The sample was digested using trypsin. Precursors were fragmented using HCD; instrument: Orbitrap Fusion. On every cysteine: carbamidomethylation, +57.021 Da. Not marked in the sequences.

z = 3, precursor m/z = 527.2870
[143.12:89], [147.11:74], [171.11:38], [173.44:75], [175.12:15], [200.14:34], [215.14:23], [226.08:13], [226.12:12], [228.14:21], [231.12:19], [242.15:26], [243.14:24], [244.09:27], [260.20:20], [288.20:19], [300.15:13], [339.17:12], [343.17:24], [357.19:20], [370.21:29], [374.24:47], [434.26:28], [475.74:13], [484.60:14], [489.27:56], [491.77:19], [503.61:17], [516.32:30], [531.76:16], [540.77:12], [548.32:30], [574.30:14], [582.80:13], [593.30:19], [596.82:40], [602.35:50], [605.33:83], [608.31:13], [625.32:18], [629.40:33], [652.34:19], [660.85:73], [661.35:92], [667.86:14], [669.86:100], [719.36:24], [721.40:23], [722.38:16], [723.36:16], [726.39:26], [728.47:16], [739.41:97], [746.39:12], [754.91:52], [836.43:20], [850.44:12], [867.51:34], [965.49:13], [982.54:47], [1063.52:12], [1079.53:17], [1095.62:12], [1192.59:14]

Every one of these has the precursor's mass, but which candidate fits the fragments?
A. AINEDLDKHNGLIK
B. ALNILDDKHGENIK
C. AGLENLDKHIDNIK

Best fit: C
A count of matched b and y ions gives 3 for A, 4 for B and 18 for C.

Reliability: confident, 99%
Peak annotations: 147.11 [y1]; 260.20 [y2]; 374.24 [y3]; 489.27 [y4]; 602.35 [y5]; 739.41 [y6]; 370.21 [y6 2+]; 867.51 [y7]; 434.26 [y7 2+]; 982.54 [y8]; 491.77 [y8 2+]; 1095.62 [y9]; 548.32 [y9 2+]; 605.33 [y10 2+]; 669.86 [y11 2+]; 726.39 [y12 2+]; 484.60 [y12 3+]; 754.91 [y13 2+]; 503.61 [y13 3+]; 242.15 [b3]; 721.40 [y6-H2O]; 722.38 [y6-NH3]; 596.82 [y10-NH3 2+]; 660.85 [y11-H2O 2+]; 661.35 [y11-NH3 2+]; 746.39 [y13-NH3 2+]; 143.12 [internal-GL-CO]; 171.11 [internal-GL]; 200.14 [internal-NL-CO]; 215.14 [internal-LE-CO]; 228.14 [internal-NL]; 243.14 [internal-LE]; 244.09 [internal-EN]; 300.15 [internal-GLE]; 343.17 [internal-NLD]